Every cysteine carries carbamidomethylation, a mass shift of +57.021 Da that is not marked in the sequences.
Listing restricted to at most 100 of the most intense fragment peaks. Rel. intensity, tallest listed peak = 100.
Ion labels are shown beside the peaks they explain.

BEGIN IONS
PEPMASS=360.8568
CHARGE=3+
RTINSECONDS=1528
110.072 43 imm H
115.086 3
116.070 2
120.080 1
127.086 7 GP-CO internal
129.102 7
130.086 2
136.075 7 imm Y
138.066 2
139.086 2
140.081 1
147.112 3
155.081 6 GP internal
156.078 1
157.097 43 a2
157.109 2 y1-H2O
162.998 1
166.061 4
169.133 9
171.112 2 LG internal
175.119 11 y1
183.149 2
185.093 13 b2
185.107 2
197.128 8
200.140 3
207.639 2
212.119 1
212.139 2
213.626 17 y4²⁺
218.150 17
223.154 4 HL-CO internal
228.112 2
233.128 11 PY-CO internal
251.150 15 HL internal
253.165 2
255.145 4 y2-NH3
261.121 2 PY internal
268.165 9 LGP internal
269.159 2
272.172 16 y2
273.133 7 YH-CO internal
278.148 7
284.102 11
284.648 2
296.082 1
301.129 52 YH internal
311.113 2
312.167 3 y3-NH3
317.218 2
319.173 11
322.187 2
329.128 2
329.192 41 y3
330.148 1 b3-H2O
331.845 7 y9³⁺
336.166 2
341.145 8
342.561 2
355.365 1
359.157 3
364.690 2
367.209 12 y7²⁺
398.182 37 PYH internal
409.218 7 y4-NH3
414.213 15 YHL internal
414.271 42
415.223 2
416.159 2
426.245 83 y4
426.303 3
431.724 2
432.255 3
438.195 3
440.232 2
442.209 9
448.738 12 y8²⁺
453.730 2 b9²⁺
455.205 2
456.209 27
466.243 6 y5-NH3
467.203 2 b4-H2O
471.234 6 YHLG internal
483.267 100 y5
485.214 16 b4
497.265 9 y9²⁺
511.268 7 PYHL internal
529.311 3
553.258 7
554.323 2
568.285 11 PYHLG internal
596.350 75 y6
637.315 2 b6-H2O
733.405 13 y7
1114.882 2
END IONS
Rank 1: SPYHLGPGPR (prob. 99%)
Elemental formula: C49H73N15O13
Monoisotopic mass: 1079.5512 Da
Share of listed intensity explained: 75%
Bonds covered: 9 of 9
Protein: Transferrin receptor protein 2 (TFR2, Q9UP52)
Neutral mass: 1079.549 Da

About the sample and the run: The sample material stems from Homo sapiens. The fragmentation method was HCD.